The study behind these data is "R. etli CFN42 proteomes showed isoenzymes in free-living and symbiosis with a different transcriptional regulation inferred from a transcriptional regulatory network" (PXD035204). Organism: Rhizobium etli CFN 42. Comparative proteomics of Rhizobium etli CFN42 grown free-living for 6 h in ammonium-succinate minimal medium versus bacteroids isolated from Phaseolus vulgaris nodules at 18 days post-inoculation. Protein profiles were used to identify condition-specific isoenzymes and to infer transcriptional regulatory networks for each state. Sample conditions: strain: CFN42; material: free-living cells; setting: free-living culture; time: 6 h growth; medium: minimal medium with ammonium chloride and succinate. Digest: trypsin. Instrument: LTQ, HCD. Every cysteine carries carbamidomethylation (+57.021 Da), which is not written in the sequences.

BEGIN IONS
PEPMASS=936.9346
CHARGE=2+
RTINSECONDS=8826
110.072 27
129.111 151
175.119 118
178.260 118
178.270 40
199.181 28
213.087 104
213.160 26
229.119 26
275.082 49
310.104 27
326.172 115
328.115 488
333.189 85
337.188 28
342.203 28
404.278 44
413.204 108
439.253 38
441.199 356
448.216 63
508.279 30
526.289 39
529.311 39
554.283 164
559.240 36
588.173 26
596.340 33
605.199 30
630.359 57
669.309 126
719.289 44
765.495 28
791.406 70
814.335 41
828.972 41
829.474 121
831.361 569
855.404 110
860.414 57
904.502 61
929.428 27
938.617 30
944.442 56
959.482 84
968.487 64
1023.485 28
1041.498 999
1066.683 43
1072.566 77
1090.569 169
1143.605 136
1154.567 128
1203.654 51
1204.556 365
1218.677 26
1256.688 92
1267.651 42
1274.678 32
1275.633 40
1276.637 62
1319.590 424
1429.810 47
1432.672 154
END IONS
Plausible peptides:
* DPDLIDYPIPGNDDASR [99%]
Bonds covered: 11 of 16; Source protein: Small ribosomal subunit protein uS2 (rpsB, Q2K8Y7); Position in protein: 193-209; Taxon: Rhizobium etli; Order not fixed by the main ion series: D1-P2, P10-D13, A15-S16
Identified fragments: 1041.498 y10, 831.361 y8, 328.115 b3, 1319.590 y12, 1204.556 y11, 441.199 b4, 554.283 b5, 1432.672 y13, 669.309 b6, 175.119 y1, 326.172 PDL internal, 413.204 a4, 213.087 b2, 333.189 y3, 448.216 y4, 944.442 y9, 814.335 y8-NH3, 526.289 a5, 439.253 PDLI internal, 1023.485 y10-H2O, 342.203 DLI internal, 929.428 b8, 310.104 b3-H2O, 229.119 DL internal